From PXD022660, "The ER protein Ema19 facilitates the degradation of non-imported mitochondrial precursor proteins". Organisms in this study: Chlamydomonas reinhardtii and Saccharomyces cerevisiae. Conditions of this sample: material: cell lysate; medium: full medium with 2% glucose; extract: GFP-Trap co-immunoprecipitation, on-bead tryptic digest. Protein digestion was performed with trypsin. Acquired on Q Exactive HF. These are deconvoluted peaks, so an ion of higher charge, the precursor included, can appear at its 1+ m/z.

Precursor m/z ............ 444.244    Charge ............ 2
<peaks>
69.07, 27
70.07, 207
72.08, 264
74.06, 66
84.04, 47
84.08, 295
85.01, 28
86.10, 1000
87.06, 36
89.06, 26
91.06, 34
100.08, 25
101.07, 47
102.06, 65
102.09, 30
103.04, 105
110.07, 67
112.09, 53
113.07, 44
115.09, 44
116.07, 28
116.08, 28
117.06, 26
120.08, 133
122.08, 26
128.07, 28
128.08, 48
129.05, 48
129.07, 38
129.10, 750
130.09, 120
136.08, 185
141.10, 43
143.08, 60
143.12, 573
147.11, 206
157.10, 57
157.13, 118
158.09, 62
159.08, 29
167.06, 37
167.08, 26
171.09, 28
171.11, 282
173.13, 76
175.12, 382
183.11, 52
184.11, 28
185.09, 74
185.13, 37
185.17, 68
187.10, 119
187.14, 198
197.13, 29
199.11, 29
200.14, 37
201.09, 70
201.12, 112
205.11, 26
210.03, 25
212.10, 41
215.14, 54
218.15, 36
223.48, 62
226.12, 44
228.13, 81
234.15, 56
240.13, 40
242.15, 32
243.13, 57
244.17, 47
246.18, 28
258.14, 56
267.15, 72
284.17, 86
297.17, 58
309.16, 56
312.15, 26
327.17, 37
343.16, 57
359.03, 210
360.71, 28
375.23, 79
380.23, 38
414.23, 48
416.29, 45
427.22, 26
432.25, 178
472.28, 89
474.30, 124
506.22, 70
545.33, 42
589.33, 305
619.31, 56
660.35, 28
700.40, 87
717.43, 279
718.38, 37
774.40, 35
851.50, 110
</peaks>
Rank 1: INDLPTSK
Probability: 0.98
Modifications: none
Chemical formula: C38H66N10O14
Monoisotopic mass: 886.4760 Da
Explained intensity: 33%
Bond coverage: 6 of 7
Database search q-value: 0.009
Species: Saccharomyces cerevisiae
Residues the ladder does not order: P5-T6
Peak annotations:
70.07  P immonium
74.06  T immonium
84.08  K-NH3 immonium
86.10  L/I immonium
87.06  N immonium
129.10  y_1-H2O
130.09  y_1-NH3
147.11  y_1
200.14  a_2
228.13  b_2
234.15  y_2
343.16  b_3
414.23  y_4-H2O
427.22  int. DLPT
432.25  y_4
545.33  y_5
660.35  y_6
774.40  y_7